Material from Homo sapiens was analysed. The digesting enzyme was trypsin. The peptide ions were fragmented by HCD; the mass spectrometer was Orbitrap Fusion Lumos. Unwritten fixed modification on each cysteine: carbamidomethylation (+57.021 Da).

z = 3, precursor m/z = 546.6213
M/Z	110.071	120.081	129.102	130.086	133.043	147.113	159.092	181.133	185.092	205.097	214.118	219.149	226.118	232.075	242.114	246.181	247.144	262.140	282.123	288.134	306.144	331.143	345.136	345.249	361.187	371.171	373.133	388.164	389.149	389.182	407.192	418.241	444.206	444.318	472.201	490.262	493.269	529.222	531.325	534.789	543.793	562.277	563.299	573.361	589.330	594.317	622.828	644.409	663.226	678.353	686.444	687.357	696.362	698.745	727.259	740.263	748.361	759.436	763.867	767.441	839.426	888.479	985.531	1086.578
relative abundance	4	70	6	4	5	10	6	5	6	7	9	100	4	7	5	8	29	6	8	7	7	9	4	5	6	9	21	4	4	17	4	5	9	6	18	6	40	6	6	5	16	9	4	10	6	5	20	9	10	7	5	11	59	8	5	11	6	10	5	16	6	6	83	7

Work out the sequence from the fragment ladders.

Neutral mass 1636.842 Da (precursor m/z 546.6213, 3+).

Stepping through the y ions from the C-terminus, beginning from water plus a proton (19.018):
y1 147.113: +128.095 = K
y2 262.140: +115.027 = maybe D
y3 418.241: +156.101 = R
y4 531.325: +113.084 = L/I
y5 644.409: +113.084 = L/I
y6 759.436: +115.027 = D
y7 888.479: +129.043 = E
y8 985.531: +97.052 = P
y9 1086.578: +101.047 = T
MH+ - last y ion: 551.27 = a gap, not read here

Sequence with mass gaps: [551.27]TPEDLLR[115.027]K. Mass does not tell L from I, so L stands for either.

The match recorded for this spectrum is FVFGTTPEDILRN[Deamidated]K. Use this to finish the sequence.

- FVFGT: calculated 551.274, observed 551.27
- N[Deamidated]: calculated 115.027, observed 115.027
Peptide mass: 1636.846 Da (calculated).

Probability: 0.99
Ion assignments:
  147.11 y1 +K
  262.14 y2 +N[Deamidated]
  418.24 y3 +R
  531.33 y4 +L
  644.41 y5 +I
  759.44 y6 +D
  888.48 y7 +E
  985.53 y8 +P
  493.27 y8^2
  1086.58 y9 +T
  543.79 y9^2
  594.32 y10^2 +T
  622.83 y11^2 +G
  696.36 y12^2 +F
  247.14 b2 +FV
  129.10 y1-H2O
  130.09 y1-NH3
  534.79 y9-H2O^2
  687.36 y12-H2O^2
  219.15 a2
  205.10 int. FG
  288.13 int. FGT-H2O
  306.14 int. FGT
  407.19 int. FGTT
  120.08 F immonium